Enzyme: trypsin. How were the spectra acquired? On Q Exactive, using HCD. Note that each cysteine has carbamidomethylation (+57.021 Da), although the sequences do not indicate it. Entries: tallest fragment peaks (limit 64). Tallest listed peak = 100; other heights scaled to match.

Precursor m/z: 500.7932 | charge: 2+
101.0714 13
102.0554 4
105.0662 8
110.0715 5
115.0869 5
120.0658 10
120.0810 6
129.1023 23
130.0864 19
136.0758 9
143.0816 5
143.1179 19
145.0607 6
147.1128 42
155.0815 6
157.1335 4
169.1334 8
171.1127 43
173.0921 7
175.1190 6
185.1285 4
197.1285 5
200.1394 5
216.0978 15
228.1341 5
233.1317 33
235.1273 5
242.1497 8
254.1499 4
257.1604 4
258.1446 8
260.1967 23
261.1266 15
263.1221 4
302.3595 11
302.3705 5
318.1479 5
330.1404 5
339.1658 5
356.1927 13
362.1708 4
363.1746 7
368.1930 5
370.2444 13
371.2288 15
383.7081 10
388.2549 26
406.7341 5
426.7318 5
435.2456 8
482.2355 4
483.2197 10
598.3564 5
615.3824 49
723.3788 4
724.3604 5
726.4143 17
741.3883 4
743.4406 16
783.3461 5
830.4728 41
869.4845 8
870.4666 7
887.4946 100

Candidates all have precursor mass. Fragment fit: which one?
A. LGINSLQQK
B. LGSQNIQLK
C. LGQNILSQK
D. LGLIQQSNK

B; LGSQNIQLK.

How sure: 99%
Fragment assignments: 101.0714 = Imm-Q, 129.1023 = y1-H2O, 130.0864 = y1-NH3, 143.1179 = a2, 145.0607 = int(GS), 147.1128 = y1, 171.1127 = b2, 200.1394 = int(NI-CO), 216.0978 = int(SQ), 228.1341 = int(NI), 242.1497 = int(IQ), 258.1446 = b3, 260.1967 = y2, 330.1404 = int(SQN), 356.1927 = int(QNI), 368.1930 = b4-H2O, 370.2444 = y3-H2O, 371.2288 = y3-NH3, 388.2549 = y3, 406.7341 = y7-H2O++, 435.2456 = y8-H2O++, 482.2355 = b5-H2O, 483.2197 = b5-NH3, 598.3564 = y5-NH3, 615.3824 = y5, 723.3788 = b7-H2O, 724.3604 = b7-NH3, 726.4143 = y6-NH3, 741.3883 = b7, 743.4406 = y6, 830.4728 = y7, 869.4845 = y8-H2O, 870.4666 = y8-NH3, 887.4946 = y8